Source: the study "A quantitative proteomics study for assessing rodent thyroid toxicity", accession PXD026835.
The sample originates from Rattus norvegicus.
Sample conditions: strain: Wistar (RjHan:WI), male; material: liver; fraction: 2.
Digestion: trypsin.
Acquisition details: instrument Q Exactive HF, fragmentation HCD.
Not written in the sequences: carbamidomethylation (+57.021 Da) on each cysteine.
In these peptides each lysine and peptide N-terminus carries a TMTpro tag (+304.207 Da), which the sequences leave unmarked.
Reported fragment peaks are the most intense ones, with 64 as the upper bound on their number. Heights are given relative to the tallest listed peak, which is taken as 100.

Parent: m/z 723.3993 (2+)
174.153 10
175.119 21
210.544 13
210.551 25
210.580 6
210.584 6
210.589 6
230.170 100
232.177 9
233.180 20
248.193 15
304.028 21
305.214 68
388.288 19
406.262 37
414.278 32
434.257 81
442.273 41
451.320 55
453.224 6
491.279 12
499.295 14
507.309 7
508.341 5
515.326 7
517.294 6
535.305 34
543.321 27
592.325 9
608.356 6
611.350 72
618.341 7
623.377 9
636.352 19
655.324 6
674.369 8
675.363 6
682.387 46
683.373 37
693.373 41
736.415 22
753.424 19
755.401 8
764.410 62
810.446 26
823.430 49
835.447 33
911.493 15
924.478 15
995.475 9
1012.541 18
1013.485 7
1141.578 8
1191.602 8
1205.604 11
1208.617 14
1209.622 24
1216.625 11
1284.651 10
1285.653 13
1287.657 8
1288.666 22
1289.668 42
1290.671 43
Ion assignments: cleaved tag (305.214), a1 (406.262), b1 (434.257), y1 (451.320), a2 (507.309), b2-H2O (517.294), b2 (535.305), a3 (608.356), y2 (611.350), b3-H2O (618.341), b3 (636.352), b4-H2O (675.363), y3 (682.387), b4 (693.373), a5 (736.415), y4 (753.424), b5 (764.410), y5 (810.446), b6 (835.447), y6 (911.493), b7 (995.475), y7 (1012.541)
Call: ETTGAACK
Match confidence: confident
Error: -0.0 ppm; Share of listed intensity explained: 47%; Bond coverage: 7 of 7; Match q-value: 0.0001; Protein's organism: Rattus norvegicus; Observed mass: 1444.784 Da; Stretches of unproven order: none